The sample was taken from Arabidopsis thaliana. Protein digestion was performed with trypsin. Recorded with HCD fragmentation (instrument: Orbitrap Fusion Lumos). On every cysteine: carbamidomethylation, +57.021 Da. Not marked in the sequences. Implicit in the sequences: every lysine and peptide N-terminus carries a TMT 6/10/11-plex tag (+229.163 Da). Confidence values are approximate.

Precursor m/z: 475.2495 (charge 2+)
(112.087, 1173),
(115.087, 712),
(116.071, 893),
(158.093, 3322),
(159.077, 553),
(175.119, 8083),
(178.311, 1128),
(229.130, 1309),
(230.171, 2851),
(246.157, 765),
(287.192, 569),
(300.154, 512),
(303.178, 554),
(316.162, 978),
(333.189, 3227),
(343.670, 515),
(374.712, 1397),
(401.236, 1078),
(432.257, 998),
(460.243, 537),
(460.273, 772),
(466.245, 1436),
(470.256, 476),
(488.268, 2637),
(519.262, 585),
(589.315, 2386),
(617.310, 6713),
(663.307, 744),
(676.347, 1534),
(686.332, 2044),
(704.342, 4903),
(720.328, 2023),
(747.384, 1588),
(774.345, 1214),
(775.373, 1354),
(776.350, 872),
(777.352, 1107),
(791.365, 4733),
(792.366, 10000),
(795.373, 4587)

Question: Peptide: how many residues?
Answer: Its length is 8 residues.

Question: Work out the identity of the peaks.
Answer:
y1 +R 175.12
y2 +A 246.16
y3 +S 333.19
y7 663.31
b1 +G 287.19
b3 +GG 401.24
b4 +S 488.27
b5 +E 617.31
b6 +S 704.34
b7 +A 775.37
y1-NH3 158.09
y2-NH3 229.13
y3-NH3 316.16
b4-H2O 470.26
b6-H2O 686.33
a4 460.27
a5 589.32
a6 676.35
a7 747.38
prec-H2O 2+ 466.25
int(SA) 159.08
immonium R-NH3 112.09
tag ion 230.17

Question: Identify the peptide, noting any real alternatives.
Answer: GGGSESAR, very strong

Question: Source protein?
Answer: Plant UBX domain-containing protein 10 (PUX10, Q9M0N1), residues 146 to 153 (other genes whose proteins hold it: 3).